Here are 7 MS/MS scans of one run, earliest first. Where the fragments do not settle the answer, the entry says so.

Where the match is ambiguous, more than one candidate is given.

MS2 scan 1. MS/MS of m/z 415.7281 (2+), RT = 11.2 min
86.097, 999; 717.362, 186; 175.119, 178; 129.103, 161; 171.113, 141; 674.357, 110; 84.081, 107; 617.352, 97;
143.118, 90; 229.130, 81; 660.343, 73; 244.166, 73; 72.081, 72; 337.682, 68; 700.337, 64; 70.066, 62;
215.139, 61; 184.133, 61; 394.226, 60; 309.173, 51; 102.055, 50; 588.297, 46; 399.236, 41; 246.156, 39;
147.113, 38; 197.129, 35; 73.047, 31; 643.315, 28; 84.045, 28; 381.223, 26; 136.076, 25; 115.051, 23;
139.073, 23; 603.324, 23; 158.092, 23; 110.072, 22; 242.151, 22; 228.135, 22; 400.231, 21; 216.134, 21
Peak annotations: immonium E-18 = 84.045 | immonium L/I = 86.097 | immonium E = 102.055 | int. GG = 115.051 | a2 = 143.118 | y1-17 = 158.092 | b2 = 171.113 | y1 = 175.119 | b3 = 228.135 | y2-17 = 229.130 | y2 = 246.156 | y3-17 = 400.231 | y5 = 603.324 | y6-17 = 643.315 | y6 = 660.343 | y7-17 = 700.337 | y7 = 717.362
Match: LGGGEK[Carbamyl]AR (confidence 0.90)
PTMs: carbamylation on K6; Backbone bonds with an ion: 5 of 7; Stretches of unproven order: G4-K6

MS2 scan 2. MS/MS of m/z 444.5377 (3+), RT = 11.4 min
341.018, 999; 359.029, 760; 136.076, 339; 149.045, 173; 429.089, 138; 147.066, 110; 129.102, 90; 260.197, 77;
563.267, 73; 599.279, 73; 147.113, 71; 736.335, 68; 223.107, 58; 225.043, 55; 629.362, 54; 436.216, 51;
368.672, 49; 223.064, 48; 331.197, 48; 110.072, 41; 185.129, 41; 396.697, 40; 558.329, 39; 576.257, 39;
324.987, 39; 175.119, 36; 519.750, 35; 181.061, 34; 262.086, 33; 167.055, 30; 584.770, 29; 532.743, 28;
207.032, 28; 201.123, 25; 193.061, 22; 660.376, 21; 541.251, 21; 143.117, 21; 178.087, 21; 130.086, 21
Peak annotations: immonium H = 110.072 | immonium Y = 136.076 | y1 = 175.119 | y6(2+) = 368.672 | y4 = 436.216 | y9(2+) = 519.750 | y10(2+) = 563.267 | y5 = 599.279 | y6 = 736.335
Match: [Carbamyl]-YSSSKHYSSSR (confidence 0.45) / YSSSK[Carbamyl]HYSSSR (confidence 0.25)

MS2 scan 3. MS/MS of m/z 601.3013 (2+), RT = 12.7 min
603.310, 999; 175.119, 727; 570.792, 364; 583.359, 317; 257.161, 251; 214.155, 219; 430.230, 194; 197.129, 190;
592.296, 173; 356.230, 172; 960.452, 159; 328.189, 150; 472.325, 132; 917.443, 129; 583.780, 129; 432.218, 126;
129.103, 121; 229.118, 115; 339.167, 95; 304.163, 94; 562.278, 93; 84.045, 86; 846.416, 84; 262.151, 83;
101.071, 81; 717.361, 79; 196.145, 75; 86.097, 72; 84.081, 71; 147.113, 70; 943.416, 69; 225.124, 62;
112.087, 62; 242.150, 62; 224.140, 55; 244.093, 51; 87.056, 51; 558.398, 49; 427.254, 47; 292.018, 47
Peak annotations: immonium E-18 = 84.045 | immonium L/I = 86.097 | immonium N = 87.056 | a1 = 101.071 | immonium R-17 = 112.087 | y1 = 175.119 | a2 = 214.155 | b2-18 = 224.140 | b2-17 = 225.124 | b2 = 242.150 | int. NE = 244.093 | y2 = 304.163 | b3-17 = 339.167 | y3 = 432.218 | precursor-18(2+) = 592.296 | y4 = 603.310 | y5 = 717.361 | y6 = 846.416 | y7-17 = 943.416 | y7 = 960.452
Match: QLNENK[Carbamyl]QER (confidence 0.90)
PTMs: carbamylation on K6; Backbone bonds with an ion: 7 of 8; Stretches of unproven order: Q1-L2

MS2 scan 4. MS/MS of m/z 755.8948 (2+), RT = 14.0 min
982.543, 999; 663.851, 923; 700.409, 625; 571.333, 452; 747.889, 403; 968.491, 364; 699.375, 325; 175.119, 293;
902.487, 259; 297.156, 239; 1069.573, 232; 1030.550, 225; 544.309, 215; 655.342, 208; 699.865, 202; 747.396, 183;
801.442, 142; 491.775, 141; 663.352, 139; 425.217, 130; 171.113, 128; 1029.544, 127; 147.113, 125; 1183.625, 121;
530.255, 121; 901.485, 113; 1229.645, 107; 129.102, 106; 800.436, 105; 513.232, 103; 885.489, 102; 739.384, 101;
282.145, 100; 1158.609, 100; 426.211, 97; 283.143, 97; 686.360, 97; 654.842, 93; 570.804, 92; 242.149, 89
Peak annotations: y1 = 175.119 | b3 = 283.143 | y6 = 571.333 | y13-17(2+) = 654.842 | y13(2+) = 663.352 | y8 = 800.436 | y9 = 901.485 | y10 = 1029.544
Match: [Carbamyl]-AAPAQQTTQPGGGKR (confidence 0.80)

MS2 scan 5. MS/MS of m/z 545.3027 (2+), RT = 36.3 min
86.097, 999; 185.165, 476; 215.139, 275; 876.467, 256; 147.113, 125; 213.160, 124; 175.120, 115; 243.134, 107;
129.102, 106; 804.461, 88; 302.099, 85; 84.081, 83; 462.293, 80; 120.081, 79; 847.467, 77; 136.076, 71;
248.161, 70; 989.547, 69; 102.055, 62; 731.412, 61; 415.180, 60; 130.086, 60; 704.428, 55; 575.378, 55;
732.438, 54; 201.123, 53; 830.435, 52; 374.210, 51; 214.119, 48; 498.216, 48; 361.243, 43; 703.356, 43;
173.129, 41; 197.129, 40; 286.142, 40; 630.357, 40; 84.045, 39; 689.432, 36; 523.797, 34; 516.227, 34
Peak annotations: immonium E-18 = 84.045 | immonium K-17 = 84.081 | immonium L/I = 86.097 | immonium E = 102.055 | immonium F = 120.081 | y1-18 = 129.102 | y1-17 = 130.086 | y1 = 147.113 | a2 = 215.139 | b2 = 243.134 | int. EDG = 302.099 | b4 = 415.180 | y6 = 732.438 | y7-17 = 830.435 | y7 = 847.467
Match: LEDGPK[Carbamyl]FLK (confidence 0.90)
PTMs: carbamylation on K6; Backbone bonds with an ion: 4 of 8; Stretches of unproven order: L1-E2, P5-L8

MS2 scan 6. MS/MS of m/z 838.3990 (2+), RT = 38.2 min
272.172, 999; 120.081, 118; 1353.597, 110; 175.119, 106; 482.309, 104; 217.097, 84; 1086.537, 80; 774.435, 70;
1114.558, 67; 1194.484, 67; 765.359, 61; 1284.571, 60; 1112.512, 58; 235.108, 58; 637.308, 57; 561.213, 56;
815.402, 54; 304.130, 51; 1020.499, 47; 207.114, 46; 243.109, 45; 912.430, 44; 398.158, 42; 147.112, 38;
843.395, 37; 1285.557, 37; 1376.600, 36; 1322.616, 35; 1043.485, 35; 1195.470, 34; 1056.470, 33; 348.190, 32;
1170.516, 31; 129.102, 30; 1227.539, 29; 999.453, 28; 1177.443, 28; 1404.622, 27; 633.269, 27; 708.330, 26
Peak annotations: immonium F = 120.081 | y1 = 175.119 | y2 = 272.172 | y4 = 482.309 | int. PDIRC[Trioxidation] = 633.269 | b9 = 1043.485 | y9 = 1114.558 | b10 = 1194.484 | b12 = 1404.622
Match: NFGDQPDIRC[Trioxidation]PIPR (confidence 0.35)

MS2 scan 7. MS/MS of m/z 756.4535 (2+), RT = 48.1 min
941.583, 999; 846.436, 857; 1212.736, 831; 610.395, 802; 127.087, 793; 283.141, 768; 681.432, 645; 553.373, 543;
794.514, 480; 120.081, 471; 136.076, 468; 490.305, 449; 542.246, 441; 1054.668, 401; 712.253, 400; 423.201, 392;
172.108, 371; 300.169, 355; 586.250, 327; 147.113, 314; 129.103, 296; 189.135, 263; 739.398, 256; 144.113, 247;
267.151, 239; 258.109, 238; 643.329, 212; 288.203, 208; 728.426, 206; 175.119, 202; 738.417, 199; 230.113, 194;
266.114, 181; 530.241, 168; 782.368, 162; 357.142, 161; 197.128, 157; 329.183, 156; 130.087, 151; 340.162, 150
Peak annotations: immonium F = 120.081 | y1-18 = 129.103 | y1-17 = 130.087 | a1 = 144.113 | y1 = 147.113 | b2-17 = 283.141 | b2 = 300.169 | b3-17 = 340.162 | y5 = 553.373 | y6 = 610.395 | y7 = 681.432 | y8 = 794.514 | y9 = 941.583 | y10 = 1054.668 | y12 = 1212.736
Match: K[Carbamyl]QGTIFLAGPPLVK (confidence 0.90)
PTMs: carbamylation on K1; Backbone bonds with an ion: 8 of 13; Stretches of unproven order: K1-Q2, G3-T4, P10-V13

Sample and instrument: The sample originates from Homo sapiens. The study asks how the long non-coding RNA LINC00955 suppresses colorectal cancer growth. Biotinylated LINC00955 RNA was used as a bait in an RNA pull-down from colorectal cancer cell lysate, and the bound proteins were identified by mass spectrometry. A negative control probe (antisense LINC00955) was run alongside. Sample conditions: treatment: bait: biotinylated LINC00955 RNA probe. Digest: trypsin. Spectra were acquired by HCD fragmentation; the instrument was Q Exactive HF.